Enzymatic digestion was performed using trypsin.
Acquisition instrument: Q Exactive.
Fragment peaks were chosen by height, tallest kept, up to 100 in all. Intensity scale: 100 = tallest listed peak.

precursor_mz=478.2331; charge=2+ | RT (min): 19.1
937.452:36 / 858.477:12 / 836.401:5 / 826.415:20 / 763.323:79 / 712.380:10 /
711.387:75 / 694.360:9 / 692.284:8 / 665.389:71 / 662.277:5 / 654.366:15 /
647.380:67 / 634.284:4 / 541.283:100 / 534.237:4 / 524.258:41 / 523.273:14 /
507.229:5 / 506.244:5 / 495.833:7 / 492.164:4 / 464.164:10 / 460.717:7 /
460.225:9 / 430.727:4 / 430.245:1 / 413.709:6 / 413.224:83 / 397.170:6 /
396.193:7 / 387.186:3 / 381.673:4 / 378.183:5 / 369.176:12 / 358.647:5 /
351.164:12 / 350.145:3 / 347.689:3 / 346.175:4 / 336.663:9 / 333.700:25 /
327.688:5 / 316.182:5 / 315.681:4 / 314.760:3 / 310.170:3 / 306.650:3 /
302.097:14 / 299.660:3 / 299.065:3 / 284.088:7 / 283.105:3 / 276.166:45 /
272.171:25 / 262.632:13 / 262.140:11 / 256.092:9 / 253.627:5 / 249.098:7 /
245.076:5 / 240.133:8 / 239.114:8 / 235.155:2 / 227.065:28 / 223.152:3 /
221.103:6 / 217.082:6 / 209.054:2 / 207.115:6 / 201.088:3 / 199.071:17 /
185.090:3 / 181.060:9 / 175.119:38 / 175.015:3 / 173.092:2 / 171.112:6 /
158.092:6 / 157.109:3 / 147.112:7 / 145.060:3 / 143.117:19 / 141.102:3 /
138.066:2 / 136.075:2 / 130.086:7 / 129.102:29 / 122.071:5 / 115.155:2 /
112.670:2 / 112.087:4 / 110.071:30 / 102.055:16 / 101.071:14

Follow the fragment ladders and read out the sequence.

The precursor, m/z 478.2331 with charge state 2+, has neutral mass 954.452 Da.

In the y series, reading runs from the C-terminus and begins at water plus a proton (19.018):
y1 175.119: +156.101 = R
y2 276.166: +101.047 = T
y3 413.224: +137.058 = H
y4 541.283: +128.059 = Q
y5 654.366: +113.083 = L/I
y6 711.387: +57.021 = G
y7 826.415: +115.028 = possibly D
Difference between MH+ and the last y ion: 129.04 = E

b ions in order from the N-terminus, measured from a proton (1.007):
b2 245.076: +244.069 = maybe D + E, or M(+15.99) + P; order not shown
b3 302.097: +57.021 = G

That gives E[115.028]GLQHTR; these steps do not settle the rest. L is written for L/I.

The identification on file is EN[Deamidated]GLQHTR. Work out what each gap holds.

115.028 Da is N[Deamidated], whose residues add up to 115.027.
Total: 954.452 Da calculated, 954.452 Da from the precursor.

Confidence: 0.99
Explained peaks:
y4+: 541.283
y3+: 413.224
y6+: 711.387
y2+: 276.166
y4-NH3+: 524.258
y1+: 175.119
imm. H: 110.071
b2-H2O+: 227.065
y7+: 826.415
int. GL-CO: 143.117
a1+: 102.055
y5+: 654.366
imm. Q: 101.071
y4-H2O+: 523.273
b3+: 302.097
y4-NH3++: 262.632
y4-H2O++: 262.140
y6-NH3+: 694.360
int. HT: 239.114
y3-NH3+: 396.193
b3-H2O+: 284.088
y7++: 413.709
a2+: 217.082
b4-H2O+: 397.170
int. HT-H2O: 221.103
int. GL: 171.112
y1-NH3+: 158.092
y5++: 327.688
b2+: 245.076
imm. R-NH3: 112.087
y1-H2O+: 157.109